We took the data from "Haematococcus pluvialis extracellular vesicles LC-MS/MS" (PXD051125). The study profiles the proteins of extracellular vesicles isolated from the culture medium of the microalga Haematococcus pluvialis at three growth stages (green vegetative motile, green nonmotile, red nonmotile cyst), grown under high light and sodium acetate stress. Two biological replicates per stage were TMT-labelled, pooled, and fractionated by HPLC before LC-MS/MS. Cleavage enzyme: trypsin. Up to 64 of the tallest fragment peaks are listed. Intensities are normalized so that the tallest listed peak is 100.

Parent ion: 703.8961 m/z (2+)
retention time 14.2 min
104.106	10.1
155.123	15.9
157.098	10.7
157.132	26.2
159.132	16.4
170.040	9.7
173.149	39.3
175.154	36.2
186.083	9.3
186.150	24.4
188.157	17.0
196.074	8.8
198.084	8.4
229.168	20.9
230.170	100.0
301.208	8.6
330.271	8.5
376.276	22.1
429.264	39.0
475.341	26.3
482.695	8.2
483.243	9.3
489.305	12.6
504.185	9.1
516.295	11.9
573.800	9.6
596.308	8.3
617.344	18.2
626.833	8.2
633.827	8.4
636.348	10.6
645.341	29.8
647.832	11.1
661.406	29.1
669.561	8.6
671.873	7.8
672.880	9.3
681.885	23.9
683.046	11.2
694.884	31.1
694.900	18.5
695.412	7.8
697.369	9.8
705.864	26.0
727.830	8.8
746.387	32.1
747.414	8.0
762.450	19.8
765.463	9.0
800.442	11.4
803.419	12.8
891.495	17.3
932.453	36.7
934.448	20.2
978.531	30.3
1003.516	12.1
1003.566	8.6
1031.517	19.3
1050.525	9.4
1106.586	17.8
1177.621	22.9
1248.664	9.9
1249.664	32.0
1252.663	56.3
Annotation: 376.28 y1 +K(tmt), 475.34 y2 +V, 661.41 y4 +GE, 762.45 y5 +T, 891.50 y6 +E, 978.53 y7 +S, 1106.59 y8 +Q, 301.21 b1 +(tmt)-A, 429.26 b2 +Q, 516.30 b3 +S, 645.34 b4 +E, 746.39 b5 +T, 803.42 b6 +G, 932.45 b7 +E, 1031.52 b8 +V, 617.34 a4, 1003.52 a8, 694.90 precursor-H2O^2, 230.17 whole tag
Top hit: (tmt)-AQSETGEVK(tmt)
Probability correct: 99%
Elemental formula: C54[13C]8H105N13[15N]2O21; Calculated mass: 1405.7819 Da; Mass error: -3.0 ppm; Explained intensity: 42%; Backbone bonds with an ion: 8 of 8; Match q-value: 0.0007; Stretches of unproven order: none